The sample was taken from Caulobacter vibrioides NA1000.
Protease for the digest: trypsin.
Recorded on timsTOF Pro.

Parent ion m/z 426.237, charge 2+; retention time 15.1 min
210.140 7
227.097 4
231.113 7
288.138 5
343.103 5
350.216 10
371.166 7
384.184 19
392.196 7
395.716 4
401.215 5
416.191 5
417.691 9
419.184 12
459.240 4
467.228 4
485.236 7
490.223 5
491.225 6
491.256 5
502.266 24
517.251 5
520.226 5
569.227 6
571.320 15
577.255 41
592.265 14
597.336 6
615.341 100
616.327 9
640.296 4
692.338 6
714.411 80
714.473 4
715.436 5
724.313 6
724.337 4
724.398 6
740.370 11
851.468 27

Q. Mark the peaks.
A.
  401.22 y3 +PER
  502.27 y4 +T
  615.34 y5 +L
  714.41 y6 +V
  350.22 b3 +HVL
  384.18 y3-17
  485.24 y4-17
  597.34 y5-18
  851.47 prec

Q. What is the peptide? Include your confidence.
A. HVLTPER [secure]

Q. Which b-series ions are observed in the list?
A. b3.

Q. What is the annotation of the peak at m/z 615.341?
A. At m/z 615.341: y5, corresponding to the last 5 residues (LTPER), charge 1+.